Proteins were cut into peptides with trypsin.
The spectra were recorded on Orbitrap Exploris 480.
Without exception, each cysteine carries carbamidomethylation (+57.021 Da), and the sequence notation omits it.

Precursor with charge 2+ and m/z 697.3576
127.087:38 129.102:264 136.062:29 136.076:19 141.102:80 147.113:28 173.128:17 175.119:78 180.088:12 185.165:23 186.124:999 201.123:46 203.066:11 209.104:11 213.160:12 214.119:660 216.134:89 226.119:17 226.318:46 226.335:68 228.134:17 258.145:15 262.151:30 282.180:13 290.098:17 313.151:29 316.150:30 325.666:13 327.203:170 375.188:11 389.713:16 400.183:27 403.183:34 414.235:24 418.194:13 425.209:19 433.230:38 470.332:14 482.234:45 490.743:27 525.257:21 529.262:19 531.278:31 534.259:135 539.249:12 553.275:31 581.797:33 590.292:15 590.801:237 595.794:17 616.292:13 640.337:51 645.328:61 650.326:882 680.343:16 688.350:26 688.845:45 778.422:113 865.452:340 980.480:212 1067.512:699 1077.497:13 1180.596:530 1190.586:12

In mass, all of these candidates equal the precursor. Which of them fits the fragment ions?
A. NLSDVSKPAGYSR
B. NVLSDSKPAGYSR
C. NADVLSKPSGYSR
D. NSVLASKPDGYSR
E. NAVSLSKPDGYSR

B, sequence NVLSDSKPAGYSR. Count of matched b and y ions: 15 for A, 22 for B, 6 for C, 8 for D and 5 for E.

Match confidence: 99%
Peak labels: a2 = 186.124, y6 = 650.326, y10 = 1067.512, b2 = 214.119, y11 = 1180.596, y8 = 865.452, y11^2 = 590.801, y9 = 980.480, b3 = 327.203, y10^2 = 534.259, y7 = 778.422, int(SK) = 216.134, y1 = 175.119, y12^2 = 640.337, int(LS) = 201.123, parent-NH3^2 = 688.845, y4 = 482.234, y8^2 = 433.230, int(LSDS) = 403.183, y11-H2O^2 = 581.797, y5 = 553.275, y2 = 262.151, int(LSD) = 316.150, y9^2 = 490.743, parent-H2O^2 = 688.350, b4 = 414.235, int(VL-CO) = 185.165, y10-H2O^2 = 525.257, imm. Y = 136.076, b5 = 529.262, int(PAG) = 226.119, int(LS-CO) = 173.128, int(SDS) = 290.098, y7^2 = 389.713, y6^2 = 325.666, b6 = 616.292, int(SDSK) = 418.194, int(VL) = 213.160, int(SD) = 203.066